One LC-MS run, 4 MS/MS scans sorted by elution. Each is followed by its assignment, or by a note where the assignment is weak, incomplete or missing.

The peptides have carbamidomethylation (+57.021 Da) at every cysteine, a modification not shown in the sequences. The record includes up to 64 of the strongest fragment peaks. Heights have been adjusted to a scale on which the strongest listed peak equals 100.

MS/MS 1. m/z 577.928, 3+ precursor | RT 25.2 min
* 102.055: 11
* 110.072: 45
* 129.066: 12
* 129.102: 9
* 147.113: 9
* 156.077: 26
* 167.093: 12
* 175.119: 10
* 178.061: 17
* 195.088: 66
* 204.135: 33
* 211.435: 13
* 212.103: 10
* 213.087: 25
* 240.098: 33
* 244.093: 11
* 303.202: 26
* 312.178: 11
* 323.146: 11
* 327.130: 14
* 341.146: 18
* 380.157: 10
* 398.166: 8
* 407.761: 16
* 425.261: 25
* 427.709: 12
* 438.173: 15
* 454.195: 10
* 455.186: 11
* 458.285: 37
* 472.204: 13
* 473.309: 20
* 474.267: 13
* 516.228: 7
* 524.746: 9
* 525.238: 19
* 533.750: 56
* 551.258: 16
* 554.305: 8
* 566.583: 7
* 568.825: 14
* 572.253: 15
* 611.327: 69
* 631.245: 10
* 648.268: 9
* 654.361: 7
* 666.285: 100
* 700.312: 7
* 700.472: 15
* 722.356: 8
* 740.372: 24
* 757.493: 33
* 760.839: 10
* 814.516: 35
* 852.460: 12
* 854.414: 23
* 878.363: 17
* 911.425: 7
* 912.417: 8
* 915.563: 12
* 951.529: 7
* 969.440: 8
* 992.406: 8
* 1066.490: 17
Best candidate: GHQDLDPDNEGELRH [99%]
What each peak is:
- b6, 666.285
- y5, 611.327
- b2, 195.088
- y9++, 533.750
- imm H, 110.072
- y1, 156.077
- y3, 425.261
- int(DP), 213.087
- y6, 740.372
- y7, 854.414
- y9-NH3++, 525.238
- y9, 1066.490
- b8, 878.363
- b5, 551.258
- precursor-NH3+++, 572.253
- b4, 438.173
- int(PDN), 327.130
- int(QDLD), 472.204
- y7++, 427.709
- a2, 167.093
- imm E, 102.055
- y2, 312.178
- int(QD), 244.093
- b3, 323.146
- y13-NH3++, 760.839
- b6-H2O, 648.268
- y9-H2O++, 524.746
- y8, 969.440
- y4, 554.305
- y6-H2O, 722.356
- b9, 992.406

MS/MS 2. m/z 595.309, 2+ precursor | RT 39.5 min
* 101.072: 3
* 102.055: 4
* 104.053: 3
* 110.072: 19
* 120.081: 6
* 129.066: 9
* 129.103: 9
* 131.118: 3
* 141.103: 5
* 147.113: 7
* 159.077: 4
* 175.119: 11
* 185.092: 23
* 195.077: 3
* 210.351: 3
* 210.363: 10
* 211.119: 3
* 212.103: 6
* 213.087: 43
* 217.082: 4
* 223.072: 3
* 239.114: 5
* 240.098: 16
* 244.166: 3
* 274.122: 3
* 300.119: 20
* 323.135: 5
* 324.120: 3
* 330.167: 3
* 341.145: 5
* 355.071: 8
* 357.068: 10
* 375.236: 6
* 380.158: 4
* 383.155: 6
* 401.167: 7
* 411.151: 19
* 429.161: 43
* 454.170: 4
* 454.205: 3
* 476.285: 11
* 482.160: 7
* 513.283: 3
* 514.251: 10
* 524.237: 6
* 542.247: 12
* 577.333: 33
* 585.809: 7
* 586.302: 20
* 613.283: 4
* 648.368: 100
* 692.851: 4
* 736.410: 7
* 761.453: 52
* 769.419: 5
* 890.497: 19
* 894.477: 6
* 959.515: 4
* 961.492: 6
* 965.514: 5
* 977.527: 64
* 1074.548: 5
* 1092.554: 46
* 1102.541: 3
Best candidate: PDSEIATTSLR [99%]
What each peak is:
- y6, 648.368
- y9, 977.527
- y7, 761.453
- y10, 1092.554
- b4, 429.161
- b2, 213.087
- y5, 577.333
- a2, 185.092
- precursor-H2O++, 586.302
- b3, 300.119
- b4-H2O, 411.151
- y8, 890.497
- b5, 542.247
- y1, 175.119
- y4, 476.285
- a5, 514.251
- a4, 401.167
- b5-H2O, 524.237
- y3, 375.236
- y10-H2O, 1074.548
- int(SE), 217.082
- y9-H2O, 959.515
- imm E, 102.055
- b6, 613.283
- int(SEI), 330.167
- b2-H2O, 195.077

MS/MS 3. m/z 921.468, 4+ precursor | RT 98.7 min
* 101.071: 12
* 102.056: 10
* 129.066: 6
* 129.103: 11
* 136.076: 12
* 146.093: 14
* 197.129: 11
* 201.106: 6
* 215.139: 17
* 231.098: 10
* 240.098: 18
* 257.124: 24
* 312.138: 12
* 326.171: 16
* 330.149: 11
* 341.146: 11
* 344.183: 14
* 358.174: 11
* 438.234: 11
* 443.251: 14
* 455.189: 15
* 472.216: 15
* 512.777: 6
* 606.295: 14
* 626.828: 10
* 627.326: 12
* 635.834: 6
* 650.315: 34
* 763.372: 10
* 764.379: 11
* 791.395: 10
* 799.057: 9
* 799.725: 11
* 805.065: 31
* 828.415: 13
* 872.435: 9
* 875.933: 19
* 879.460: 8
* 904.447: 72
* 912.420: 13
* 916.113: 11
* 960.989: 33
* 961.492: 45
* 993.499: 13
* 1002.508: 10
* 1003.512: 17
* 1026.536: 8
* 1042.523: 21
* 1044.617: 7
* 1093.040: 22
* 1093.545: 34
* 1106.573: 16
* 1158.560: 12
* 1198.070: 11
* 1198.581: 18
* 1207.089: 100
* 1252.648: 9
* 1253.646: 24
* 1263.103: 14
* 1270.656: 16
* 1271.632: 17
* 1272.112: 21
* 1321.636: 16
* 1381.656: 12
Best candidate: (+42.01)-TEAKITEVKVEPMTYLGSSQNEVLNTKPDYQK [45%]; or TEAK(+42.01)ITEVKVEPMTYLGSSQNEVLNTKPDYQK [40%]; or TEAKITEVK(+42.01)VEPMTYLGSSQNEVLNTKPDYQK [5%]
The peaks do not settle the modification site.
What each peak is under the best match:
- y21++, 1207.089
- y16++, 904.447
- y17++ isotope, 961.492
- y19++ isotope, 1093.545
- y5, 650.315
- y17++, 960.989
- y21+++, 805.065
- b11-NH3, 1253.646
- y19++, 1093.040
- y18++, 1042.523
- y15++, 875.933
- y21-NH3++, 1198.581
- int(IT), 215.139
- y9, 1106.573
- int(VEP), 326.171
- int(ITE), 344.183
- y22-NH3++, 1263.103
- int(PMTYL), 606.295
- int(ITEV), 443.251
- y8, 993.499
- y20++, 1158.560
- imm Y, 136.076
- imm Q, 101.071
- b11-NH3++, 627.326
- int(PMT-H2O), 312.138
- y3, 438.234
- y21-H2O++, 1198.070
- int(IT-H2O), 197.129
- int(PMT), 330.149
- y1-H2O, 129.103
- imm E, 102.056
- int(TE), 231.098
- y7, 879.460

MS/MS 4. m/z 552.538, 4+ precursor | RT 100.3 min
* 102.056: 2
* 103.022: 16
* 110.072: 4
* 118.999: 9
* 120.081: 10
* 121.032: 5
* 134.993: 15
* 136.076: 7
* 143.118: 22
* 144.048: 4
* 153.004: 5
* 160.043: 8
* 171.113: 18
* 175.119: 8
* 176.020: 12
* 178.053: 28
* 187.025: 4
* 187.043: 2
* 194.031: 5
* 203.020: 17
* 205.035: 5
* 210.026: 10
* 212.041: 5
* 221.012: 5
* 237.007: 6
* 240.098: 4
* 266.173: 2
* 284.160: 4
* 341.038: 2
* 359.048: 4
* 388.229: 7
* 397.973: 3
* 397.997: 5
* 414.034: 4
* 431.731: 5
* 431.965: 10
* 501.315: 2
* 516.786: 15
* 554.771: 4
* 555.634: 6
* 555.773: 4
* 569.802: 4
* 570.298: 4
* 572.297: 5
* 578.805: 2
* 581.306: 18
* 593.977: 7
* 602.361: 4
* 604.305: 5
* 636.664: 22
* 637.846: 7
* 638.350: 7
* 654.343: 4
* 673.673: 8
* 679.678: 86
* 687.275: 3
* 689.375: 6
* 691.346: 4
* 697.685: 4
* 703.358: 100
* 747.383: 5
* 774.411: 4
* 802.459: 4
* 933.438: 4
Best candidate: VAEQ(+0.98)LRAYLEGTCVDGLRR [40%]; or VAEQLRAYLEGTCVDGLRR as its M+1 isotope [20%]
Either deamidation, or the instrument picked a heavier isotope.
What each peak is under the best match:
- y18+++, 703.358
- y17+++, 679.678
- a2, 143.118
- y16+++, 636.664
- b2, 171.113
- y1, 175.119
- imm Y, 136.076
- b10-H2O++, 578.805
- imm E, 102.056

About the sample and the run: The origin of the sample is Homo sapiens. Sample details: strain: U2OS; material: cells; method: Q Exactive HF. How were the ions fragmented? By HCD.